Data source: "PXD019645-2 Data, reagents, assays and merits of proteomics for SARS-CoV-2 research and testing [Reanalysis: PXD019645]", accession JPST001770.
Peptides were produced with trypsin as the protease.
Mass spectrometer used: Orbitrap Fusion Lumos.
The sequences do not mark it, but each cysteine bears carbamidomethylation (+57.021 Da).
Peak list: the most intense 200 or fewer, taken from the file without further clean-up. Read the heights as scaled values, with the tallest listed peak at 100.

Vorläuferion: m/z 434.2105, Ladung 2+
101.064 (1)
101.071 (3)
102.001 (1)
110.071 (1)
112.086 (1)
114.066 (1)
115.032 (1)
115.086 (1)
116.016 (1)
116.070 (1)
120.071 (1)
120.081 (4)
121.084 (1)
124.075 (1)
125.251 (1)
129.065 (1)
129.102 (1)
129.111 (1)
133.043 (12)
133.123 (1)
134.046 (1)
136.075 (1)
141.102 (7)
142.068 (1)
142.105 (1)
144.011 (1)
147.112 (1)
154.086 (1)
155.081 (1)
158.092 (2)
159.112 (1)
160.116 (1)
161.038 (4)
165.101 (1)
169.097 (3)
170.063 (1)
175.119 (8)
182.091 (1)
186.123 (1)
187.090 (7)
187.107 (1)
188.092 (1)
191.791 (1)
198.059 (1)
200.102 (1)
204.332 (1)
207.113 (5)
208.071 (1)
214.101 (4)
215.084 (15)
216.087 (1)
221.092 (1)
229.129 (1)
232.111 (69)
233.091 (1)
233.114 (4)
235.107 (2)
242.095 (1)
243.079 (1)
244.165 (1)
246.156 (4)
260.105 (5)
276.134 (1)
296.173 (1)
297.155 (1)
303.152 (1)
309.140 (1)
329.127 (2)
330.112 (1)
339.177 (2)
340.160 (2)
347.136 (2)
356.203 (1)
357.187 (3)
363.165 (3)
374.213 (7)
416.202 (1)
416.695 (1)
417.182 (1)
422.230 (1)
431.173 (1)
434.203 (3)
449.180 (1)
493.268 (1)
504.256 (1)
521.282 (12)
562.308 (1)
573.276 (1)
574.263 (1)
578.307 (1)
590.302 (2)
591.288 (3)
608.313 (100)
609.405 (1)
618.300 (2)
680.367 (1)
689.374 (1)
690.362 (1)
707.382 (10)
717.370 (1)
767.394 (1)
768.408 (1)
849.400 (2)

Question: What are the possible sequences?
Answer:
1. CVSFQAR (confident)

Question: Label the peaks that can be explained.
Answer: 608.313 y5 | 232.111 a2 | 133.043 a1 | 521.282 y4 | 707.382 y6 | 175.119 y1 | 374.213 y3 | 260.105 b2 | 207.113 int. SF-CO | 120.081 F immonium | 233.114 a2 isotope | 246.156 y2 | 591.288 y5-NH3 | 363.165 int. SFQ | 357.187 y3-NH3 | 169.097 int. VS-H2O | 101.071 Q immonium | 434.203 int. SFQA | 235.107 int. SF | 158.092 y1-NH3 | 347.136 b3 | 590.302 y5-H2O | 329.127 b3-H2O | 229.129 y2-NH3 | 276.134 int. FQ | 159.112 int. VS-CO | 504.256 y4-NH3 | 187.107 int. VS | 200.102 int. QA | 689.374 y6-H2O | 242.095 b2-H2O | 356.203 y3-H2O | 690.362 y6-NH3 | 112.086 R-NH3 immonium | 134.046 a1 isotope